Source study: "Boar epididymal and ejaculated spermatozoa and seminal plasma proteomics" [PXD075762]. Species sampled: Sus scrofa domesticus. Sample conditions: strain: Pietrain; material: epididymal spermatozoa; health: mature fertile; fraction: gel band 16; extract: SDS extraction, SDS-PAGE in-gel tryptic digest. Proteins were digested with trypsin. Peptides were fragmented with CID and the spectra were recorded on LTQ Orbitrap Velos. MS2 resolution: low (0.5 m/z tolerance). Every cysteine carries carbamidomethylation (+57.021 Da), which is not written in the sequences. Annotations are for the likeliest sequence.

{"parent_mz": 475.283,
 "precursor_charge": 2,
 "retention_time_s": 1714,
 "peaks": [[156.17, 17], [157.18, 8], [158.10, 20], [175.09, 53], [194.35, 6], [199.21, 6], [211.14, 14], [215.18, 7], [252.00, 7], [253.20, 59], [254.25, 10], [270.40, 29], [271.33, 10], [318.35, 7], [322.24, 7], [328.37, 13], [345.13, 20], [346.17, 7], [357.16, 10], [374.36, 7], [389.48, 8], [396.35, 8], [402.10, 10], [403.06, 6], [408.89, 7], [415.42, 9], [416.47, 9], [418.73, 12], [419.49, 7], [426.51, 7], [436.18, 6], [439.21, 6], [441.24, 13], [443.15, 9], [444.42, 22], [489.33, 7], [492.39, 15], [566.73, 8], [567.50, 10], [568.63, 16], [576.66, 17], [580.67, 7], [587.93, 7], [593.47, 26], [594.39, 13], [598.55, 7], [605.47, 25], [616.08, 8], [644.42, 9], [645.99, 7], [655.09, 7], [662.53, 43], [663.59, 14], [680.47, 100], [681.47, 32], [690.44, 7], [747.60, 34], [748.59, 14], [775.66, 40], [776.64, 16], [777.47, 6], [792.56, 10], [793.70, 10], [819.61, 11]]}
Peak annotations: [(175.09, "y1"), (253.20, "b2-NH3"), (270.40, "b2"), (328.37, "y3-NH3"), (345.13, "y3"), (357.16, "b3"), (492.39, "y4"), (593.47, "y5"), (594.39, "y5 isotope"), (605.47, "b5"), (644.42, "b6-H2O"), (662.53, "b6"), (663.59, "b6 isotope"), (680.47, "y6"), (681.47, "y6 isotope"), (775.66, "b7"), (776.64, "b7 isotope"), (819.61, "y7-NH3")]
Leading candidate: LRSTFGLR (firm, 99%)
Modified residues: none
Observed mass: 948.551 Da